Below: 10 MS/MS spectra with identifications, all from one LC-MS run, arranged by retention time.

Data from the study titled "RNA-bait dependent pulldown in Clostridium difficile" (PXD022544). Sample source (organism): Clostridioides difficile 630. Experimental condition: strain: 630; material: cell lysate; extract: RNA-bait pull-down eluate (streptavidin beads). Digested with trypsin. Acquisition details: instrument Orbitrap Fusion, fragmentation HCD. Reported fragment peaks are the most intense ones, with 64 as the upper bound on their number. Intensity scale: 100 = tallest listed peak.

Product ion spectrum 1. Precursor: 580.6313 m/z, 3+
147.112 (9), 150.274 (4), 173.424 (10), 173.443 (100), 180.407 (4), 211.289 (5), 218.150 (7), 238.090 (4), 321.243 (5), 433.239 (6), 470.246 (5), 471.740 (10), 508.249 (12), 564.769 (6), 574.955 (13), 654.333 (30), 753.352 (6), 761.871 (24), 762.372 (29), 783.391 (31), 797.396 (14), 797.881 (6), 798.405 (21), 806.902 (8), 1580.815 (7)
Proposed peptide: VQRVEGETRHDTNAK (fairly high)
Mods: none
Molecular formula: C70H118N26O26
Backbone bonds with an ion: 5 of 14
Protein: Cell wall binding protein cwp2 (cwp2, Q183M5)
Protein's organism: Clostridioides difficile
Interpreted peaks: 147.112 = y1, 218.150 = y2, 433.239 = y4, 471.740 = y8++, 564.769 = y10++, 574.955 = p-NH3+++, 654.333 = b11++, 753.352 = b13-NH3++, 761.871 = b13++, 762.372 = b13++ 13C, 797.396 = b14++, 798.405 = b7

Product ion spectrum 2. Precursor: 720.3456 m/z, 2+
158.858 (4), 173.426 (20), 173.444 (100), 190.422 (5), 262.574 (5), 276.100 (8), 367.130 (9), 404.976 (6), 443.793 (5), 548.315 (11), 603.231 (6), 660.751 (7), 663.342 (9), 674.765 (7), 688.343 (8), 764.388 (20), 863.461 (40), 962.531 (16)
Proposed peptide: SDM(ox)QVVTDKGSTR (fairly high)
Mods: oxidation on M3
Molecular formula: C56H98N18O24S
Backbone bonds with an ion: 5 of 12
Protein: Nitroreductase-family protein (CD630_11250, Q18AY4)
Protein's organism: Clostridioides difficile
Interpreted peaks: 548.315 = y5, 663.342 = y6, 688.343 = p-CH4SO++, 764.388 = y7, 863.461 = y8, 962.531 = y9

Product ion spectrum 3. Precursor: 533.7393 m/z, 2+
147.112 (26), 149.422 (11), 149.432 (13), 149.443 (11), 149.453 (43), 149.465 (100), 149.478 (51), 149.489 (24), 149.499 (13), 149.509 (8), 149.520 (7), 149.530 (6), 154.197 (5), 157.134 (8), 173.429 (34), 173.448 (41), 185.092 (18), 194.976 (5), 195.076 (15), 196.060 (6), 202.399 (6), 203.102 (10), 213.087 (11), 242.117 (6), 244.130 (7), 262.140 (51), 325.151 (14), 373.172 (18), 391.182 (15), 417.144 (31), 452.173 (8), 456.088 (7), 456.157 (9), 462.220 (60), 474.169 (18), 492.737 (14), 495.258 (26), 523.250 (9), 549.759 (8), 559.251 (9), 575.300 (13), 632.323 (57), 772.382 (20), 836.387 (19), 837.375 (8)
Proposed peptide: ETGM(ox)GIAEDK (high)
Mods: oxidation on M4
Molecular formula: C42H71N11O19S
Backbone bonds with an ion: 7 of 9
Protein: Aldehyde-alcohol dehydrogenase (adhE1, Q184F6)
Protein's organism: Clostridioides difficile
Interpreted peaks: 147.112 = y1, 203.102 = a2, 213.087 = b2-H2O, 244.130 = y2-H2O, 262.140 = y2, 373.172 = y3-H2O, 391.182 = y3, 417.144 = b4-H2O, 462.220 = y4, 474.169 = b5-H2O, 575.300 = y5, 632.323 = y6, 772.382 = y8-CH4SO, 836.387 = y8

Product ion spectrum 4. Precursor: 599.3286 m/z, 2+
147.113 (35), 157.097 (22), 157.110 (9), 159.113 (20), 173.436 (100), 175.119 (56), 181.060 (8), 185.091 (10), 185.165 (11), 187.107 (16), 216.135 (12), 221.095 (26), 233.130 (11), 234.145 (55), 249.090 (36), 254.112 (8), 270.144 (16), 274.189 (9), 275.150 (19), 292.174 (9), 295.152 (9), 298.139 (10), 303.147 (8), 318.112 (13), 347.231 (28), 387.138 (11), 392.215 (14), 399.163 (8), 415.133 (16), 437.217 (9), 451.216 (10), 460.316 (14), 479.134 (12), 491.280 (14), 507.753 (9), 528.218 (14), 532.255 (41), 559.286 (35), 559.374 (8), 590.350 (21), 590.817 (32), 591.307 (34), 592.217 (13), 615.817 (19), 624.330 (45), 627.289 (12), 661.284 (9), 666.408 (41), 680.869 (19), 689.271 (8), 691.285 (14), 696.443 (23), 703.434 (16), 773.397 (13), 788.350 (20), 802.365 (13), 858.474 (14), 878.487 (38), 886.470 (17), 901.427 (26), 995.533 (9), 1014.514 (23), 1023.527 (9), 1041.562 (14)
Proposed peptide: RYPDLQIHR (high)
Mods: none
Molecular formula: C53H84N18O14
Backbone bonds with an ion: 6 of 8
Protein: Ribonuclease R (rnr, Q185A2)
Protein's organism: Clostridioides difficile
Interpreted peaks: 157.110 = y1-H2O, 175.119 = y1, 292.174 = a2, 295.152 = y2-NH3, 303.147 = b2-NH3, 532.255 = b4, 590.817 = p-NH3++, 666.408 = y5, 773.397 = b6, 878.487 = y7, 886.470 = b7, 1023.527 = b8, 1041.562 = y8

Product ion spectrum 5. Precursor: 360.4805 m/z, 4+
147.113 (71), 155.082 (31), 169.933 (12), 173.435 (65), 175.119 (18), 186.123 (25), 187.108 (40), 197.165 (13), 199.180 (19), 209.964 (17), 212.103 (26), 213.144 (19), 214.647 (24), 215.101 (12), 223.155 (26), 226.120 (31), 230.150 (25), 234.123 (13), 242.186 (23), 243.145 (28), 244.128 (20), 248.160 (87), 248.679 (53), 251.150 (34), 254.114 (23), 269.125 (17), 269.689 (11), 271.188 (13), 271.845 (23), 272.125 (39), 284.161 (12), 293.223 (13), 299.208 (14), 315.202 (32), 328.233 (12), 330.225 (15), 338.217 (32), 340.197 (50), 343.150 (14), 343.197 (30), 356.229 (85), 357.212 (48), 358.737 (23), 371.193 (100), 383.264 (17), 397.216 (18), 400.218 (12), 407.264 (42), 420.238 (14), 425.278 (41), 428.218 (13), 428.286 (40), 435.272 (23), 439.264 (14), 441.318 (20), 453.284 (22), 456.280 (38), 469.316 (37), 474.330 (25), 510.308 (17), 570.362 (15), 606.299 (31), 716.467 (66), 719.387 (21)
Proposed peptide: IKDVIGPGGKIITK (high)
Mods: none
Molecular formula: C66H119N17O18
Backbone bonds with an ion: 9 of 13
Protein: Polyribonucleotide nucleotidyltransferase (pnp, Q18BI4)
Protein's organism: Clostridioides difficile
Interpreted peaks: 147.113 = y1, 212.103 = int. GPG, 230.150 = y2-H2O, 242.186 = b2, 243.145 = int. GGK, 248.160 = y2, 269.125 = int. GPGG, 271.845 = y8+++, 299.208 = int. GKI, 330.225 = y6++, 340.197 = int. PGGK, 343.197 = int. KDV, 356.229 = int. GGKI, 357.212 = b3, 358.737 = y7++, 407.264 = y8++, 428.286 = a4, 453.284 = int. PGGKI, 456.280 = b4, 474.330 = y4, 716.467 = y7

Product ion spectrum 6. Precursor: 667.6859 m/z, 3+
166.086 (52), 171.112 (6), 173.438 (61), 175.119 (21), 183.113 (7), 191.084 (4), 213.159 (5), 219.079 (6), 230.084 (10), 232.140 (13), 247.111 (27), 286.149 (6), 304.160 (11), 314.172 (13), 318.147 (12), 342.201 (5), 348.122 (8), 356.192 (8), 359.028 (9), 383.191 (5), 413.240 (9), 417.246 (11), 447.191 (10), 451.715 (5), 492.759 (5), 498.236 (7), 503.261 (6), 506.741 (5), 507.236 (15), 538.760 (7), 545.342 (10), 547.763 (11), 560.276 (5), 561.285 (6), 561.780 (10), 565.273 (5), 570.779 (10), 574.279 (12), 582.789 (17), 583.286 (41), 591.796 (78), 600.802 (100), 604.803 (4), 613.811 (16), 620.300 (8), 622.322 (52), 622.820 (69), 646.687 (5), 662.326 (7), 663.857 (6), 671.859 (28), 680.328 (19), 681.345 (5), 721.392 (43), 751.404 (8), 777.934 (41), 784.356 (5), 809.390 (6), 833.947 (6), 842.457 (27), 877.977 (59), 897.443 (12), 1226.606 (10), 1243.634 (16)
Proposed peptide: VM(ox)AEIVVPATEEKRAEGR (fairly high)
Mods: oxidation on M2
Molecular formula: C84H145N25O29S
Backbone bonds with an ion: 8 of 17
Protein: Ribonuclease R (rnr, Q185A2)
Protein's organism: Clostridioides difficile
Interpreted peaks: 175.119 = y1, 183.113 = b2-CH4SO, 232.140 = y2, 247.111 = b2, 286.149 = y5-NH3++, 314.172 = int. AEI, 318.147 = b3, 342.201 = int. EIV, 348.122 = int. M(ox)AE, 383.191 = b4-CH4SO, 413.240 = int. AEIV, 447.191 = b4, 560.276 = b5, 613.811 = y11-NH3++, 622.322 = y11++, 622.820 = y11++ 13C, 671.859 = y12++, 721.392 = y13++, 777.934 = y14++, 833.947 = y15-NH3++, 842.457 = y15++, 877.977 = y16++, 1226.606 = y11-NH3, 1243.634 = y11

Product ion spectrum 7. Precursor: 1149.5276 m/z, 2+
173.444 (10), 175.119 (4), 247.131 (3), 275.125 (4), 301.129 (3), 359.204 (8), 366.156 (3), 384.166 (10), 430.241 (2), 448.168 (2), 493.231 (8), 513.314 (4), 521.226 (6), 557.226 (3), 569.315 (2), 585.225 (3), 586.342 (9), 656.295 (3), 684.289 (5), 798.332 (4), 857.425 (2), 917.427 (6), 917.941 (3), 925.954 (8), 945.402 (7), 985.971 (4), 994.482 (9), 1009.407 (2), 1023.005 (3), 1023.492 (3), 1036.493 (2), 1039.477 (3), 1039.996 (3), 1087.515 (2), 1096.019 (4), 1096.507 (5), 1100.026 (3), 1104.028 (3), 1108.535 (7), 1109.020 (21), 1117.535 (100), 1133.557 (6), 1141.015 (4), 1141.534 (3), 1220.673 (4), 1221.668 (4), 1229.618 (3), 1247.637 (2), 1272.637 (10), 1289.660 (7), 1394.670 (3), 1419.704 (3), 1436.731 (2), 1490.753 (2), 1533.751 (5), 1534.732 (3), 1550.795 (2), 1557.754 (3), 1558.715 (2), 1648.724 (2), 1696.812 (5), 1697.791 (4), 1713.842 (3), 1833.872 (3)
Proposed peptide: YM(ox)HHYNFPAYSVGEARPSR (high)
Mods: oxidation on M2
Molecular formula: C103H144N30O29S
Backbone bonds with an ion: 9 of 18
Protein: Polyribonucleotide nucleotidyltransferase (pnp, Q18BI4)
Protein's organism: Clostridioides difficile
Interpreted peaks: 175.119 = y1, 359.204 = y3, 384.166 = b3-CH4SO, 448.168 = b3, 521.226 = b4-CH4SO, 557.226 = a4, 569.315 = y5-NH3, 585.225 = b4, 586.342 = y5, 684.289 = b5-CH4SO, 798.332 = b6-CH4SO, 857.425 = y15++, 917.427 = y16-NH3++, 925.954 = y16++, 945.402 = b7-CH4SO, 985.971 = y17-NH3++, 994.482 = y17++, 1009.407 = b7, 1117.535 = p-CH4SO++, 1141.015 = p-NH3++, 1272.637 = y12-NH3, 1289.660 = y12, 1419.704 = y13-NH3, 1436.731 = y13, 1533.751 = y14-NH3, 1550.795 = y14, 1648.724 = b14-CH4SO, 1696.812 = y15-NH3, 1713.842 = y15, 1833.872 = y16-NH3

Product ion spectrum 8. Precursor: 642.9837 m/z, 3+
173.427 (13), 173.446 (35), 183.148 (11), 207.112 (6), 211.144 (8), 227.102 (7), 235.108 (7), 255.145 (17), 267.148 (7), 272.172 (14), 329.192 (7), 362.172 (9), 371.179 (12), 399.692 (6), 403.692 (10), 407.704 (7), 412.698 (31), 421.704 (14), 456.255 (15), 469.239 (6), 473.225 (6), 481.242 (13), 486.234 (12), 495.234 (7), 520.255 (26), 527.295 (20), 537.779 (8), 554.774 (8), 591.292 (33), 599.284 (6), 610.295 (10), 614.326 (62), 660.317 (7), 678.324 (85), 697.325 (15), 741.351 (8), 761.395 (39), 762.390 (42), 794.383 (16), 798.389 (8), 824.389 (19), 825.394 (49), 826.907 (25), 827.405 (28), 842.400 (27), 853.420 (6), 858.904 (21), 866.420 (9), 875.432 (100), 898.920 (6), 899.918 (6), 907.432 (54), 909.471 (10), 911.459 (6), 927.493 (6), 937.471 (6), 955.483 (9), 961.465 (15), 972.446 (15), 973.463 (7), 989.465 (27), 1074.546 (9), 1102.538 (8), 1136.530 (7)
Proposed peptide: IPEERQTTFFSATM(ox)PR (high)
Mods: oxidation on M14
Molecular formula: C84H131N23O27S
Backbone bonds with an ion: 9 of 15
Protein: ATP-dependent RNA helicase CshA (CD630_07610, Q189V7)
Protein's organism: Clostridioides difficile
Interpreted peaks: 183.148 = a2, 211.144 = b2, 255.145 = y2-NH3, 272.172 = y2, 456.255 = y4-CH4SO, 469.239 = b8-H2O++, 520.255 = y4, 527.295 = y5-CH4SO, 591.292 = y5, 614.326 = y6-CH4SO, 660.317 = y6-H2O, 678.324 = y6, 741.351 = int. PEERQT, 761.395 = y7-CH4SO, 794.383 = y13++, 825.394 = y7, 826.907 = y14-CH4SO++, 827.405 = y14-CH4SO++ 13C, 858.904 = y14++, 875.432 = y15-CH4SO++, 898.920 = y15-NH3++, 907.432 = y15++, 927.493 = a8, 937.471 = b8-H2O, 955.483 = b8

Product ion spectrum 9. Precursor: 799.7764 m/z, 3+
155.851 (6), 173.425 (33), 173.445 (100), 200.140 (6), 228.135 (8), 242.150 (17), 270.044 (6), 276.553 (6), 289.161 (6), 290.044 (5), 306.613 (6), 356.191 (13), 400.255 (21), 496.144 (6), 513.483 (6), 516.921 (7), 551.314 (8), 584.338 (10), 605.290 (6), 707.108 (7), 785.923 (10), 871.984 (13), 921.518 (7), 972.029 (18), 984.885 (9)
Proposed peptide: INQVTVGPTITRYEIQPSPGVK (fairly high)
Mods: none
Molecular formula: C107H177N29O33
Backbone bonds with an ion: 7 of 21
Protein: DNA FtsK/SpoIIIE translocase (ftsK, Q18BI9)
Protein's organism: Clostridioides difficile
Interpreted peaks: 200.140 = a2, 228.135 = b2, 356.191 = b3, 400.255 = y4, 584.338 = y6, 785.923 = y14-H2O++, 871.984 = y16++, 921.518 = y17++, 972.029 = y18++

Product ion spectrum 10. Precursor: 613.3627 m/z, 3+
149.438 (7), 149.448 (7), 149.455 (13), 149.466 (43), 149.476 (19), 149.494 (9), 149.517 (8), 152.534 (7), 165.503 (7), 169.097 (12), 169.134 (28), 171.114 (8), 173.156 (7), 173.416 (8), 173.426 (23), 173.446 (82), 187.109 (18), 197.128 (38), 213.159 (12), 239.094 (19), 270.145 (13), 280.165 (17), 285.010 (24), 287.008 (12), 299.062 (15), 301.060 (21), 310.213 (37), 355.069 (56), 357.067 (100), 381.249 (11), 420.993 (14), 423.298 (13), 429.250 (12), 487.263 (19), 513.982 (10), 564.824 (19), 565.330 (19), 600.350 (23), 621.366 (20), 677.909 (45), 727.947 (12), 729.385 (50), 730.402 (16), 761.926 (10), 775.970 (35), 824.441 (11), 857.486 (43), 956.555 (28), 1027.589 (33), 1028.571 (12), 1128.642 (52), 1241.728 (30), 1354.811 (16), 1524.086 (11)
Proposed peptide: VSTPVLLTAVKELNTPR (high)
Mods: none
Molecular formula: C82H144N22O25
Backbone bonds with an ion: 11 of 16
Protein: Electron transfer flavoprotein small subunit (etfB1, Q188I4)
Protein's organism: Clostridioides difficile
Interpreted peaks: 169.097 = b2-H2O, 187.109 = b2, 270.145 = b3-H2O, 310.213 = int. PVL, 423.298 = int. PVLL, 429.250 = y7++, 487.263 = y4, 564.824 = y10++, 565.330 = y10++ 13C, 600.350 = y5, 621.366 = y11++, 677.909 = y12++, 729.385 = y6, 775.970 = y14++, 857.486 = y7, 956.555 = y8, 1027.589 = y9, 1128.642 = y10, 1241.728 = y11, 1354.811 = y12